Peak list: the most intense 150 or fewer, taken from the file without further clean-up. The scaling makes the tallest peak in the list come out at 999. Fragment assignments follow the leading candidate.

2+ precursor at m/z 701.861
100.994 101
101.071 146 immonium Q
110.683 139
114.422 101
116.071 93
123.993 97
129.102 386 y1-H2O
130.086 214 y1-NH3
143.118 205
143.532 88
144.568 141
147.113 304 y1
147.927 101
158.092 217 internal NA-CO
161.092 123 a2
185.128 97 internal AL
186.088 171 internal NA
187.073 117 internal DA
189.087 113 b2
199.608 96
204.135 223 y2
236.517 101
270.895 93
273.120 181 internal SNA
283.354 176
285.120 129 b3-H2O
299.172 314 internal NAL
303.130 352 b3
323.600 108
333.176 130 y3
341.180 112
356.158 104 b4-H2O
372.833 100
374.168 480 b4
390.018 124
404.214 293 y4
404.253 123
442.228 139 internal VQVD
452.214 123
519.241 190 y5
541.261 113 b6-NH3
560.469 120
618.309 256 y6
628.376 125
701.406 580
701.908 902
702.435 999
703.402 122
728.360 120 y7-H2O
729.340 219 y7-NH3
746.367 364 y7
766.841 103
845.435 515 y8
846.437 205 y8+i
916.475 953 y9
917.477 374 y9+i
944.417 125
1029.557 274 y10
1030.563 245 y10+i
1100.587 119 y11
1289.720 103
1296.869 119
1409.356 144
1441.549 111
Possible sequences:
1. TSNALAVQVDAEGK: 0.99
Modifications: none; Chemical formula: C58H99N17O23; Calculated monoisotopic mass: 1401.7100 Da; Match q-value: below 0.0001; Protein: SNW domain-containing protein 1 (snw1, A0A8C4NSZ3); Species: Dicentrarchus labrax; Measured neutral mass: 1401.707 Da; Order not shown by the fragments: T1-S2

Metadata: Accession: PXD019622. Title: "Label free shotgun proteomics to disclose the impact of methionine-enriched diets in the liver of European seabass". The material is from Dicentrarchus labrax. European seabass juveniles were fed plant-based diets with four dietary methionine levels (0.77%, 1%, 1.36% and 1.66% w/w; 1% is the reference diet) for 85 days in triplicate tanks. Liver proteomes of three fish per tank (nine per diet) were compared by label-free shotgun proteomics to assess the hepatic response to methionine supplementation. The sample: material: liver; time: 85 days of feeding. Enzymatic digestion was performed using trypsin. Instrument: Q Exactive.